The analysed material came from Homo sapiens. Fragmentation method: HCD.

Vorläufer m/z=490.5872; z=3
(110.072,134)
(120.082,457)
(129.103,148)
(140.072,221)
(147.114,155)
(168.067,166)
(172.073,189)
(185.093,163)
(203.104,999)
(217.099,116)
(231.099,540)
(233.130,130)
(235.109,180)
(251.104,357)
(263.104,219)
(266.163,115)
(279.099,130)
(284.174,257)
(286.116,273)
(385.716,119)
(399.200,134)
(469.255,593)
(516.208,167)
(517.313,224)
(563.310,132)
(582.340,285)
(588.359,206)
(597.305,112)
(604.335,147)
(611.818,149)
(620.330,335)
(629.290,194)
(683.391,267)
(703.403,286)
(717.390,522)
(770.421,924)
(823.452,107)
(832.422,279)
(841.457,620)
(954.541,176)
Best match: TENGNLASTLGQHK (confidence 0.99)
Formula: C60H100N20O23
Theoretical neutral mass: 1468.7270 Da
Error: +8.7 ppm
Matched intensity: 64%
Bonds covered: 10 of 13
Species: Homo sapiens
What each peak is: Imm-H 110.072; y_1-H2O+ 129.103; y_1+ 147.114; int NG 172.073; a_2+ 203.104; b_2+ 231.099; y_2-H2O+ 266.163; y_2+ 284.174; int NGN 286.116; y_7++ 385.716; int NGNL 399.200; y_4+ 469.255; b_5+ 516.208; y_11++ 563.310; y_5+ 582.340; y_12-NH3++ 611.818; y_12++ 620.330; b_6+ 629.290; y_6+ 683.391; y_7+ 770.421; y_8-H2O+ 823.452; y_8+ 841.457; y_9+ 954.541